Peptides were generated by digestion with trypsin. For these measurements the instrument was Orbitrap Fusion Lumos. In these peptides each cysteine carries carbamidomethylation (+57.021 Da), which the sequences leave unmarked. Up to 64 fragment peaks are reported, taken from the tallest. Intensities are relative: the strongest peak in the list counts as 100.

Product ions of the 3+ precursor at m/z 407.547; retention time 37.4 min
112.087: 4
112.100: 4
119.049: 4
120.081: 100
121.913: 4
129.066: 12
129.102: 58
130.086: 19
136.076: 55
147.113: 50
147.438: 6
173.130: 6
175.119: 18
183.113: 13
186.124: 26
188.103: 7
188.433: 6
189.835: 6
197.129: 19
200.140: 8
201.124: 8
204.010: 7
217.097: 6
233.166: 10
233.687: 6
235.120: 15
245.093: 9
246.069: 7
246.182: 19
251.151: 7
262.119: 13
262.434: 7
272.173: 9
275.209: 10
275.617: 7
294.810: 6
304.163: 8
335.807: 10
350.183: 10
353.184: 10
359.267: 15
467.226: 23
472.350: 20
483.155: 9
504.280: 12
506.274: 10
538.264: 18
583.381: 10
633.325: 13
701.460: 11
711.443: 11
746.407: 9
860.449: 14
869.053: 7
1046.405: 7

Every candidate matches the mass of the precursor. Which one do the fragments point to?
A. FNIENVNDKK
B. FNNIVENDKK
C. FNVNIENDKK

Choice C, FNVNIENDKK.

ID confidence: near certain
Fragment ions:
Imm-F	120.081
y1-H2O	129.102
y1-NH3	130.086
y1	147.113
b2-NH3	245.093
b2	262.119
y2	275.209
y4	504.280
y5	633.325
y6	746.407
y7	860.449